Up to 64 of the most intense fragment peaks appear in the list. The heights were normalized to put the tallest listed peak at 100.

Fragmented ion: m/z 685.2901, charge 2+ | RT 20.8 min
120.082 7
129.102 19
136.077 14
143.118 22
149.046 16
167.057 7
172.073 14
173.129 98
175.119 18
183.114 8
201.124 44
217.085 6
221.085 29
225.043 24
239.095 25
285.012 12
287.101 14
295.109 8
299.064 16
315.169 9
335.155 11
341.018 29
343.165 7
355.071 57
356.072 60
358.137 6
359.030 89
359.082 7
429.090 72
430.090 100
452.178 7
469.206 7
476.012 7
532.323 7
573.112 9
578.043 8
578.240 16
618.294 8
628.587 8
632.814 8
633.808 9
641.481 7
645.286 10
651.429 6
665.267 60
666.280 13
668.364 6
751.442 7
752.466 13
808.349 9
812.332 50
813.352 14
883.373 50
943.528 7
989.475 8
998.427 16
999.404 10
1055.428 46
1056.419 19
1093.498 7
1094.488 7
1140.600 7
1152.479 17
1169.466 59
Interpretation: SINGDAFSNEC(+57.02)R 99%
Modifications: carbamidomethylation on C11
Calculated mass: 1368.5728 Da
Matched intensity: 36%
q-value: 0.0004
Measured neutral mass: 1368.566 Da
Order taken from the database: S1-I2, G4-D5, N9-E10
Ion assignments: {"immonium F": 120.082, "a2": 173.129, "y1": 175.119, "b2-H2O": 183.114, "b2": 201.124, "internal-NGD": 287.101, "b3": 315.169, "y2": 335.155, "internal-NGDA": 358.137, "b5-H2O": 469.206, "y4": 578.240, "y5": 665.267, "y6": 812.332, "y7": 883.373, "y9": 1055.428, "y10": 1169.466}

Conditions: Protease for the digest: trypsin. How were the spectra acquired? On LTQ Orbitrap Elite, using HCD.